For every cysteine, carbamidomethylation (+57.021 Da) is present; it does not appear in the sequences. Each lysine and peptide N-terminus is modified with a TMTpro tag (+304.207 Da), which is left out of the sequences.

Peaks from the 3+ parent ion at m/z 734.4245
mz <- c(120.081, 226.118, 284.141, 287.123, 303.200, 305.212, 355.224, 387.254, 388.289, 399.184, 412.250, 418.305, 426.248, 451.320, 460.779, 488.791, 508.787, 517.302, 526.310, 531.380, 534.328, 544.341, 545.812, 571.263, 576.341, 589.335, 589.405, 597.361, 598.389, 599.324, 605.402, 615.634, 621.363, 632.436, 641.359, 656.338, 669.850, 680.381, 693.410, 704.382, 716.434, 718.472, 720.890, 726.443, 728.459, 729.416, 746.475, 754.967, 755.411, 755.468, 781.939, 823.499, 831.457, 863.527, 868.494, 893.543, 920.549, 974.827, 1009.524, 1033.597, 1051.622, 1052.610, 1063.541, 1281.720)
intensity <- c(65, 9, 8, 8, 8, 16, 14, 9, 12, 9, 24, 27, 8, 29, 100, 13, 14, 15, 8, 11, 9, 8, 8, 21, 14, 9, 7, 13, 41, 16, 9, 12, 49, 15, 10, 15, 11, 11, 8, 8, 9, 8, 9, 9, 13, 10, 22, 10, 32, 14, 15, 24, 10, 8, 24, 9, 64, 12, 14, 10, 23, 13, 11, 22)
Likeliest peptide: ILTNFTGVMPPQFK
Chance of being right: 99%
Modifications: only the fixed ones
Formula: C91[13C]14H167N19[15N]4O25S
Theoretical neutral mass: 2200.2575 Da
Precursor mass error: -2.7 ppm
Intensity explained: 49%
Protein: CCR4-NOT transcription complex subunit 1 (CNOT1, A5YKK6)
Species: Homo sapiens
Order taken from the database: T6-G7
Ions assigned: 120.081: immonium F; 226.118: internal PQ; 305.212: cleaved tag; 412.250: y4^2+; 418.305: b1; 451.320: y1; 460.779: y5^2+; 526.310: y6^2+; 531.380: b2; 598.389: y2; 632.436: b3; 726.443: y3; 728.459: b4-18; 746.475: b4; 823.499: y4; 893.543: b5; 920.549: y5; 1033.597: b7-18; 1051.622: b7; 1281.720: b9

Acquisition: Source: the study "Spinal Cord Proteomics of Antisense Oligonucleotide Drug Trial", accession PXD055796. This one is from Homo sapiens. Sample conditions: run type: fraction series; material: spinal cord tissue; extract: high-pH reversed-phase peptide fraction; fraction: 54. Proteins were subjected to digestion with trypsin. Instrument: Orbitrap Astral (fragmentation by HCD).